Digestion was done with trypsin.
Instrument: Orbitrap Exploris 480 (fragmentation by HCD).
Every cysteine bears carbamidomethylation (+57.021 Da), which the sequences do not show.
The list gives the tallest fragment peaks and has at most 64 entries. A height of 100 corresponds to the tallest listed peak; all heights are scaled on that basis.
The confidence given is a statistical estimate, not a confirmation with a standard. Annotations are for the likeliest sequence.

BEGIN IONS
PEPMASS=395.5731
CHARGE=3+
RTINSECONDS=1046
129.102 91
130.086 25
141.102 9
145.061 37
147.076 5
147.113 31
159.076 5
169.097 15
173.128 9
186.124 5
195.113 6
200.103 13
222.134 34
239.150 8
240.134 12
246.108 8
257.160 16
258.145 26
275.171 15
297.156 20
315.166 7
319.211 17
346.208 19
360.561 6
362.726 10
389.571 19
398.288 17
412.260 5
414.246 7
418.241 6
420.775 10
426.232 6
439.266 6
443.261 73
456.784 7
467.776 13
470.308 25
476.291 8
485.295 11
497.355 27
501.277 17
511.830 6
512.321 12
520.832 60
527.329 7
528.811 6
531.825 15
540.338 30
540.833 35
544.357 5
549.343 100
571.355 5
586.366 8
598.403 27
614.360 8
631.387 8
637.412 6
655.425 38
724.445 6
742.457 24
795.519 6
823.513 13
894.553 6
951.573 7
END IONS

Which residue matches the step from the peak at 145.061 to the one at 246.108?
With a residue mass of 101.048, threonine (T) matches the gap of 101.047.

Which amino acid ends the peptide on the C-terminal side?
K = lysine.

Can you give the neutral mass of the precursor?
First m/z − 1.00728, then × 3: 1183.697 Da.

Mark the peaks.
y1 +K at 147.11; y2 +Q at 275.17; y3 +A at 346.21; y4 +P at 443.26; y4^2+ at 222.13; y5 +K at 571.36; y7^2+ +RL at 420.78; y8^2+ +V at 470.31; y9^2+ +T at 520.83; y10^2+ +G at 549.34; b2 +SG at 145.06; b3 +T at 246.11; b5 +VR at 501.28; b6 +L at 614.36; b7 +K at 742.46; y1-H2O at 129.10; y1-NH3 at 130.09; y2-H2O at 257.16; y2-NH3 at 258.15; y4-NH3 at 426.23; y7-NH3 at 823.51; y7-NH3^2+ at 412.26; y9-H2O^2+ at 511.83; y9-NH3^2+ at 512.32; y10-H2O^2+ at 540.34; y10-NH3^2+ at 540.83; b7-H2O at 724.45; b7-H2O^2+ at 362.73; a6 at 586.37; precursor-H2O^3+ at 389.57; PA-CO internal at 141.10; GT internal at 159.08; PA internal at 169.10; AQ internal at 200.10; PAQ internal at 297.16; RLK internal at 398.29; GTVR internal at 414.25; VRLK internal at 497.36

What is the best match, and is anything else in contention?
* SGTVRLKPAQK (90%)

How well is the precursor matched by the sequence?
Referenced to the computed m/z of 395.5752, the error is -5.3 ppm.

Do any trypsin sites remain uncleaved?
1, after R5.